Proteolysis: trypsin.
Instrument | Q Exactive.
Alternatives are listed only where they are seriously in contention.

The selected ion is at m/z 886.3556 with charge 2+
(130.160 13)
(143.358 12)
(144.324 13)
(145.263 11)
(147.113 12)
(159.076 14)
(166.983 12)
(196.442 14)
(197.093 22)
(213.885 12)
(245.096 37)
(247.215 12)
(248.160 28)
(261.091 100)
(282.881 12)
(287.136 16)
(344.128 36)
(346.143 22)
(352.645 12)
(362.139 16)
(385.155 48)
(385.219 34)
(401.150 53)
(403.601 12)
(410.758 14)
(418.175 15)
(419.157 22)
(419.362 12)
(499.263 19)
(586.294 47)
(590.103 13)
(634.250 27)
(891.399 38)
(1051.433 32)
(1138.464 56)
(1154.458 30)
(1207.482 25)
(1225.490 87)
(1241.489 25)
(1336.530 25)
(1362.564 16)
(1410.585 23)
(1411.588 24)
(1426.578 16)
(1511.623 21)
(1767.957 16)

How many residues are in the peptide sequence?
Residue count: 16.

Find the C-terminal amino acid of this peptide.
Residue: lysine (K).

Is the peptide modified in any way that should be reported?
Yes. To report: acetylation on the N-terminus, oxidation on M2 and carbamidomethylation on C8.

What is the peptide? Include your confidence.
* [+42.0106]-AM[+15.9949]TGQSSC[+57.0215]SSMSNHTK (almost certain)

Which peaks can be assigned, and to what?
147.113 y1 | 248.160 y2 | 385.219 y3 | 499.263 y4 | 586.294 y5 | 891.399 y8 | 1051.433 y9 | 1138.464 y10 | 1225.490 y11 | 1410.585 y13 | 1511.623 y14 | 261.091 b2 | 362.139 b3 | 419.157 b4 | 634.250 b6 | 1207.482 y11-18 | 1336.530 y12-17 | 197.093 b2-64 | 344.128 b3-18 | 401.150 b4-18 | 159.076 int. TG | 287.136 int. TGQ | 1411.588 y13 13C

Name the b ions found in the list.
b2, b3, b4 and b6.

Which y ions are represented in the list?
y1, y2, y3, y4, y5, y8, y9, y10, y11, y13 and y14.

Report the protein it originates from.
non-specific serine/threonine protein kinase (STK38, A0A671VT25), residues 2 to 17.

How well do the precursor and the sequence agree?
Calculated m/z: 886.3558; error: -0.3 ppm.